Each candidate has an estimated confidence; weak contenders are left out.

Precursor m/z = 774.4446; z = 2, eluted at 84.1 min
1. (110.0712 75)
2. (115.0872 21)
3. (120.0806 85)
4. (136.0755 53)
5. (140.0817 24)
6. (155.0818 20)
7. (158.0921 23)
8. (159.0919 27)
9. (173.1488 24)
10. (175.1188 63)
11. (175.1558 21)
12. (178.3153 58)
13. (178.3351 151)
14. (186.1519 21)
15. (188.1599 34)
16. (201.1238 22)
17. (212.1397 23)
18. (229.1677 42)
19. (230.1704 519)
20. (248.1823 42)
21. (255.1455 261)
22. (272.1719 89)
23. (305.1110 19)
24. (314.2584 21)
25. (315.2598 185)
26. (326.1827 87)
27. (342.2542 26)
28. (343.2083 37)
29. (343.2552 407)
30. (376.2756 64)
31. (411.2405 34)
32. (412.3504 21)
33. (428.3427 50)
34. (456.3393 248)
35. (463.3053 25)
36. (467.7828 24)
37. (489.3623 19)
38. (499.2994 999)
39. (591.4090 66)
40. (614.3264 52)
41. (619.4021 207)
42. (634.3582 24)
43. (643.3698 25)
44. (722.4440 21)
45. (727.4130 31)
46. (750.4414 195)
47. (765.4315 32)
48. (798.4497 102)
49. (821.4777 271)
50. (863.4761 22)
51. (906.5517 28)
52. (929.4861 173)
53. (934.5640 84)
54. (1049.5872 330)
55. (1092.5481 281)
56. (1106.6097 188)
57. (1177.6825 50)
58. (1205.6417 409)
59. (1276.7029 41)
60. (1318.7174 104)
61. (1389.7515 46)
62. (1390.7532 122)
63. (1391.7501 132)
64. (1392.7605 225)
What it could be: {"(+229.16)-LLYMAIDGVAPR": "99%"}
Mods: a TMT 6/10/11-plex tag on the N-terminus
Cleavages seen: 11 of 11
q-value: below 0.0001
Protein: 5'-3' exoribonuclease 2 (XRN2, Q9H0D6)
Taxon: Homo sapiens
Measured neutral mass: 1546.875 Da
Residues the ladder does not order: none
Fragment assignments:
1. (110.0712 75) [?]
2. (115.0872 21) [?]
3. (120.0806 85) [?]
4. (136.0755 53) [Y immonium]
5. (140.0817 24) [?]
6. (155.0818 20) [?]
7. (158.0921 23) [y1-NH3]
8. (159.0919 27) [?]
9. (173.1488 24) [?]
10. (175.1188 63) [y1]
11. (175.1558 21) [?]
12. (178.3153 58) [?]
13. (178.3351 151) [?]
14. (186.1519 21) [?]
15. (188.1599 34) [?]
16. (201.1238 22) [?]
17. (212.1397 23) [?]
18. (229.1677 42) [?]
19. (230.1704 519) [tag ion]
20. (248.1823 42) [?]
21. (255.1455 261) [y2-NH3]
22. (272.1719 89) [y2]
23. (305.1110 19) [?]
24. (314.2584 21) [?]
25. (315.2598 185) [a1]
26. (326.1827 87) [y3-NH3]
27. (342.2542 26) [?]
28. (343.2083 37) [y3]
29. (343.2552 407) [b1]
30. (376.2756 64) [?]
31. (411.2405 34) [?]
32. (412.3504 21) [?]
33. (428.3427 50) [a2]
34. (456.3393 248) [b2]
35. (463.3053 25) [?]
36. (467.7828 24) [?]
37. (489.3623 19) [?]
38. (499.2994 999) [y5]
39. (591.4090 66) [a3]
40. (614.3264 52) [y6]
41. (619.4021 207) [b3]
42. (634.3582 24) [?]
43. (643.3698 25) [?]
44. (722.4440 21) [a4]
45. (727.4130 31) [y7]
46. (750.4414 195) [b4]
47. (765.4315 32) [precursor-H2O 2+]
48. (798.4497 102) [y8]
49. (821.4777 271) [b5]
50. (863.4761 22) [?]
51. (906.5517 28) [?]
52. (929.4861 173) [y9]
53. (934.5640 84) [b6]
54. (1049.5872 330) [b7]
55. (1092.5481 281) [y10]
56. (1106.6097 188) [b8]
57. (1177.6825 50) [?]
58. (1205.6417 409) [y11]
59. (1276.7029 41) [b10]
60. (1318.7174 104) [?]
61. (1389.7515 46) [?]
62. (1390.7532 122) [?]
63. (1391.7501 132) [?]
64. (1392.7605 225) [?]

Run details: Sample source (organism): Homo sapiens. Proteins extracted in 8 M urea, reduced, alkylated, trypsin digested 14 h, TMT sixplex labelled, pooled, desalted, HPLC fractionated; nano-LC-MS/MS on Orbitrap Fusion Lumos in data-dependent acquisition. Sample conditions: material: cultured cells. The digesting enzyme was trypsin. Instrument: Orbitrap Fusion Lumos, HCD.